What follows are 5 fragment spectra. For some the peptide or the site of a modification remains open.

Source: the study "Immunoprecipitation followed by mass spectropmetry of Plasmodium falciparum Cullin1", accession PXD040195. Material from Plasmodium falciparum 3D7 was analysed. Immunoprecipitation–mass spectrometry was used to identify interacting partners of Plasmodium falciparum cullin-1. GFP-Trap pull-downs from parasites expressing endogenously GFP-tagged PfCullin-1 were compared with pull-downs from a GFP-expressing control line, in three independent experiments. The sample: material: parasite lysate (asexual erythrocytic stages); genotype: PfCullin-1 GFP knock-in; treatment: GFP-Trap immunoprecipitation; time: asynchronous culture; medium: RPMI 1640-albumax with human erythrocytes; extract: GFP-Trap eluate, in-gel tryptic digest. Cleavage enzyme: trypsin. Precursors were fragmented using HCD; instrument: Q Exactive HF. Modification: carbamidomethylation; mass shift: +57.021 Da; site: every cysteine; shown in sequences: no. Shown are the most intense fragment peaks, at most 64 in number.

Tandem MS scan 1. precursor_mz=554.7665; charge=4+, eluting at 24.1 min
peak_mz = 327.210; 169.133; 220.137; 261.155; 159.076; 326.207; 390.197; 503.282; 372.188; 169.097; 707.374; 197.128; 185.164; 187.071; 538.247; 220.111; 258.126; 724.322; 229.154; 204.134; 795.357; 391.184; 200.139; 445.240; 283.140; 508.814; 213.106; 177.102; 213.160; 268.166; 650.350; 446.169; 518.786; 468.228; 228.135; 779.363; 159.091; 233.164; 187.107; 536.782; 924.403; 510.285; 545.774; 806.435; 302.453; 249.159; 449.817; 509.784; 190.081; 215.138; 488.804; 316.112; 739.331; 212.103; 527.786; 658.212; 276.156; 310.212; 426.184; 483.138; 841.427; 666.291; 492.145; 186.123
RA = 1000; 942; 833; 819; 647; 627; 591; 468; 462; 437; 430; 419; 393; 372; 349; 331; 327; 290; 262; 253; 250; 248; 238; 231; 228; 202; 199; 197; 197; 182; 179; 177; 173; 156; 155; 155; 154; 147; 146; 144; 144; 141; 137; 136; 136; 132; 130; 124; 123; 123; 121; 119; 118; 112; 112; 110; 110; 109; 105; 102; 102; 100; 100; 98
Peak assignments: 204.13 [y2+]; 261.16 [y3+]; 390.20 [y4+]; 503.28 [y5+]; 650.35 [y6+]; 707.37 [y7+]; 806.44 [y8+]; 186.12 [y2-H2O+]; 187.11 [y2-NH3+]; 372.19 [y4-H2O+]; 283.14 [int(PGQ)]
ID: SSYPGQITGN[Deamidated]MICVGFLEGGK
Reliability: 55%
Other contenders: SSYPGQITGNMICVGFLEGGK via the M+1 peak - 20%; SSYPGQ[Deamidated]ITGNMICVGFLEGGK - 10%
Precursor neutral mass: 2215.037 Da

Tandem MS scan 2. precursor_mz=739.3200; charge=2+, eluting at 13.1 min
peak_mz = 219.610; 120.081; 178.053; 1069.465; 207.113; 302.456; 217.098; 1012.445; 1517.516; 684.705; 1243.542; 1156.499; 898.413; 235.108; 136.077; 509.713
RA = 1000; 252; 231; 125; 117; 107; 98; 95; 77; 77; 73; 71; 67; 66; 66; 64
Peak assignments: 1012.45 [y12+]; 1069.47 [y13+]; 1156.50 [y14+]; 1243.54 [y15+]; 235.11 [b2+]; 217.10 [b2-H2O+]; 207.11 [a2+]; 120.08 [imm(F)]
ID: FSSSGGGGGGGRFSSSS
Reliability: 90%
Modified residues: none
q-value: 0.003
Precursor neutral mass: 1476.625 Da
Specificity: one end was not made by the enzyme

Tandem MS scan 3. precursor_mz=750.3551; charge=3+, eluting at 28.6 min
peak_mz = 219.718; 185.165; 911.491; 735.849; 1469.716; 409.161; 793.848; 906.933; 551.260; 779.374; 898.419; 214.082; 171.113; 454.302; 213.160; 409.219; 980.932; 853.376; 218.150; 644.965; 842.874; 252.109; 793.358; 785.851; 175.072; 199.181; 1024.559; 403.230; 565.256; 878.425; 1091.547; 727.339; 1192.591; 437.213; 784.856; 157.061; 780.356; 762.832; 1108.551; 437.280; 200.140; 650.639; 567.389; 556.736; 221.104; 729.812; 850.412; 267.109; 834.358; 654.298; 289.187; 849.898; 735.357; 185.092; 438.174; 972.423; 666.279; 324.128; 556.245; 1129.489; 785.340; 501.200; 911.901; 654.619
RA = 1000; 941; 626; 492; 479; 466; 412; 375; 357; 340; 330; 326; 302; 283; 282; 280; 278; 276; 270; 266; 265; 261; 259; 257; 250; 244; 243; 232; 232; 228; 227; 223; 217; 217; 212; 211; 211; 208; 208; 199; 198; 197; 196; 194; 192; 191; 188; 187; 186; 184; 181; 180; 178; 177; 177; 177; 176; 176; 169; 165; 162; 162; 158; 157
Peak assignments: 218.15 [y2+]; 289.19 [y3+]; 403.23 [y4+]; 1129.49 [y10+]; 565.26 [y10++]; 735.85 [y13++]; 793.36 [y14++]; 849.90 [y15++]; 906.93 [y16++]; 650.64 [y17+++]; 171.11 [b2+]; 437.21 [b4+]; 551.26 [b5+]; 779.37 [b7+]; 878.43 [b8+]; 729.81 [b13++]; 793.85 [b14++]; 980.93 [b17++]; 200.14 [y2-H2O+]; 556.25 [y10-H2O++]; 556.74 [y10-NH3++]; 727.34 [y13-NH3++]; 784.86 [y14-NH3++]; 898.42 [y16-NH3++]; 785.34 [b14-NH3++]; 972.42 [b17-NH3++]; 409.22 [a4+]; 324.13 [int(GEH)]; 438.17 [int(GEHN)]
ID: LGEHNIDVLEGNEQFINAAK, carrying a calcium ion in place of two protons (+37.947 Da) at an undetermined site
Reliability: 90%
Precursor neutral mass: 2248.043 Da

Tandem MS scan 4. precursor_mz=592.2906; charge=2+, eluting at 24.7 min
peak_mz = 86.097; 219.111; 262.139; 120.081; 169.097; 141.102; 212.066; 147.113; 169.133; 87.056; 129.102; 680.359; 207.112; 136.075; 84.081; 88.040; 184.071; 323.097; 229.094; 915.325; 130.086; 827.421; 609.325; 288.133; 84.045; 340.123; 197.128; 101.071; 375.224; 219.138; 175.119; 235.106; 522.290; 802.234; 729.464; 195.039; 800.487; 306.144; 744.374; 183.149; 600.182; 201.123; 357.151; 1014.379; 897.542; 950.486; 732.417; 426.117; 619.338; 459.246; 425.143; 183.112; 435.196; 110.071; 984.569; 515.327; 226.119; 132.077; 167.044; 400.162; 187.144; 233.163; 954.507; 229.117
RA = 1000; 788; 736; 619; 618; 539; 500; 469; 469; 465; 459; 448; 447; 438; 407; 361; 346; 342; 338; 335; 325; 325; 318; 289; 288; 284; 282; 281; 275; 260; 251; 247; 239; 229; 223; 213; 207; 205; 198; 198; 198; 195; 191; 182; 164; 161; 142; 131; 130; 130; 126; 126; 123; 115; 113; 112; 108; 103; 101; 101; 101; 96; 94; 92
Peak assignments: 147.11 [y1+]; 262.14 [y2+]; 375.22 [y3+]; 522.29 [y4+]; 609.33 [y5+]; 680.36 [y6+]; 827.42 [y7+]; 229.09 [b2+]; 357.15 [b3+]; 129.10 [y1-H2O+]; 130.09 [y1-NH3+]; 212.07 [b2-NH3+]; 340.12 [b3-NH3+]; 87.06 [a1+]; 288.13 [int(FAS-H2O)]; 306.14 [int(FAS)]; 84.05 [imm(Q-NH3)]; 84.08 [imm(K-NH3)]; 86.10 [imm(L/I)]; 88.04 [imm(D)]; 101.07 [imm(Q)]; 120.08 [imm(F)]
ID: NNQFASFIDK
Reliability: 99%
Modified residues: none
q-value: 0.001
Precursor neutral mass: 1182.567 Da
Specificity: one end was not made by the enzyme

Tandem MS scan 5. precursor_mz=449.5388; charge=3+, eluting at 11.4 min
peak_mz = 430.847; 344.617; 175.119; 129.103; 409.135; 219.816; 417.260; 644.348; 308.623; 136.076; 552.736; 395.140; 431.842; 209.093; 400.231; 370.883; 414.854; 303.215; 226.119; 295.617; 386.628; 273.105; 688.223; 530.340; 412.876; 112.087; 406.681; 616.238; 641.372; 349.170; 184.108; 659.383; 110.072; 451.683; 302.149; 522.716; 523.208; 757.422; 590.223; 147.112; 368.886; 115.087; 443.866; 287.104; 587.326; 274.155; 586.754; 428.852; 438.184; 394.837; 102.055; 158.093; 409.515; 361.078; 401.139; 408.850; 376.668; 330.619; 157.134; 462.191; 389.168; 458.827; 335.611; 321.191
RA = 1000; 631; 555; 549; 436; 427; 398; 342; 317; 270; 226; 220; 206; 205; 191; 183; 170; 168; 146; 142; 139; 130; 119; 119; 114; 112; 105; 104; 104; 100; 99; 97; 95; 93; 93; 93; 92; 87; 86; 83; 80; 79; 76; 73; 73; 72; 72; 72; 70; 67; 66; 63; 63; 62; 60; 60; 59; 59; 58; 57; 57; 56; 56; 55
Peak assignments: 175.12 [y1+]; 303.22 [y2+]; 417.26 [y3+]; 530.34 [y4+]; 659.38 [y5+]; 406.68 [y6++]; 552.74 [y8++]; 688.22 [b5+]; 344.62 [b5++]; 409.14 [b6++]; 586.75 [b9++]; 158.09 [y1-NH3+]; 400.23 [y3-NH3+]; 641.37 [y5-H2O+]; 321.19 [y5-H2O++]; 462.19 [y7-H2O++]; 226.12 [b2-NH3+]; 335.61 [b5-H2O++]; 443.87 [precursor-NH3+++]; 102.06 [imm(E)]; 112.09 [imm(R-NH3)]; 136.08 [imm(Y)]
ID: NKYEDEINKR with a calcium ion in place of two protons (+37.947 Da) (unlocalised)
Reliability: 90%
Precursor neutral mass: 1345.595 Da